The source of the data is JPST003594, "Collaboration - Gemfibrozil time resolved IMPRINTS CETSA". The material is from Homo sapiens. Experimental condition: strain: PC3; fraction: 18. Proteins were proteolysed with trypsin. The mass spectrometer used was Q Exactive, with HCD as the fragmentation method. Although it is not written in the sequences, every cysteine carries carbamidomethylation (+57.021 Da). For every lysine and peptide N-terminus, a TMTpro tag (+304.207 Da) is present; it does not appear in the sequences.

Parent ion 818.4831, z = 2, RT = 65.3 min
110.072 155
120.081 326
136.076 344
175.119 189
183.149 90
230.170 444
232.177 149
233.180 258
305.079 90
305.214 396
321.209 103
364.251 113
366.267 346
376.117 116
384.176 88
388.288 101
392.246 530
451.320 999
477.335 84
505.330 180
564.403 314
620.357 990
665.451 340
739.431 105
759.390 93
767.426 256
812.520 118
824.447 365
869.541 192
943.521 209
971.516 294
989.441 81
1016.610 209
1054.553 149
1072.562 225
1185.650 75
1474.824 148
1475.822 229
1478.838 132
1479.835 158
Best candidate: SLDFGFTIK
Conf.: secure
Formula: C65[13C]14H124N12[15N]4O20
Bonds covered: 8 of 8
Source protein: LIM domain only protein 7 (LMO7, Q8WWI1)
Annotation:
- 120.081: Imm-F
- 305.214: intact tag
- 364.251: a1
- 392.246: b1
- 451.320: y1
- 477.335: a2
- 505.330: b2
- 564.403: y2
- 620.357: b3
- 665.451: y3
- 739.431: a4
- 767.426: b4
- 812.520: y4
- 824.447: b5
- 869.541: y5
- 943.521: a6
- 971.516: b6
- 1016.610: y6
- 1054.553: b7-H2O
- 1072.562: b7
- 1185.650: b8